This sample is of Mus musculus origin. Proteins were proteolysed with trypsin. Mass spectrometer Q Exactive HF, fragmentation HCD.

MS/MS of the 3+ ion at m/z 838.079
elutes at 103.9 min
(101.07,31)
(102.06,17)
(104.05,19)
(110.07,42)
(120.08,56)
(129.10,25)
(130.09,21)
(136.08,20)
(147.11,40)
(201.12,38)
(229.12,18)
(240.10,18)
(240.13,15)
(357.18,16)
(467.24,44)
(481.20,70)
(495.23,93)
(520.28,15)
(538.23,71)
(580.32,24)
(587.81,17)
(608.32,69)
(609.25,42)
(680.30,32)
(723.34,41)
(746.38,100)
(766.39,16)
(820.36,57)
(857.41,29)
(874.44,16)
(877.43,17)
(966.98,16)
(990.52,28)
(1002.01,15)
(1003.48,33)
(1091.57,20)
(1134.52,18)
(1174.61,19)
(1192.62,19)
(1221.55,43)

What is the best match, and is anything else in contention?
  GSINAMRFLTTVSMEQPEMLEK | confident, 99%

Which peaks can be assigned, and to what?
  147.11 y1 +K
  520.28 y4 +MLE
  746.38 y6 +PE
  874.44 y7 +Q
  1003.48 y8 +E
  1134.52 y9 +M
  1221.55 y10 +S
  877.43 b8
  990.52 b9 +L
  1091.57 b10 +T
  1192.62 b11 +T
  129.10 y1-H2O
  130.09 y1-NH3
  857.41 y7-NH3
  240.13 b3-H2O
  357.18 b7-NH3^2
  1174.61 b11-H2O
  587.81 b11-H2O^2
  201.12 internal-SI
  101.07 imm. Q
  102.06 imm. E
  104.05 imm. M
  120.08 imm. F

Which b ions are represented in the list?
b8, b9, b10 and b11.

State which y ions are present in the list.
y1, y4, y6, y7, y8, y9 and y10.

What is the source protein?
Glutathione S-transferase kappa 1 (Gstk1, Q9DCM2), residues 95 to 116.